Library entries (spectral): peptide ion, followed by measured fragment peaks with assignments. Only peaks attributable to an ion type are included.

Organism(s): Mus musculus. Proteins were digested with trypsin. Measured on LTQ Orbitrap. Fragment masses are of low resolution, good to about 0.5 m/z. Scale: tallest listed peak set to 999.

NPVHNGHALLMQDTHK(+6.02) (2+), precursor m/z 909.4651
391.3/39 <y3>,
562.3/47 <b5>,
685.8/45 <y12++>,
745.2/87 <y13-H2O++>,
754.4/999 <y13++>,
765.2/143 <y6>,
794.8/114 <y14-H2O++>,
803.8/223 <y14++>,
810.4/68 <b8-NH3>,
852.4/114 <y15++>,
878.3/74 <y7>,
900.1/225 <parent-H2O++>,
940.2/42 <b9>,
991.6/50 <y8>,
1045.4/46 <y9-NH3>,
1053.4/142 <b10>,
1054.3/51 <b10 13C>,
1062.4/61 <y9>,
1256.7/158 <y11>,
1312.6/46 <b12>,
1370.7/46 <y12>,
1427.3/116 <b13>,
1428.3/84 <b13 13C>,
1489.5/44 <y13-H2O>,
1507.5/133 <y13>
P(correct): 99%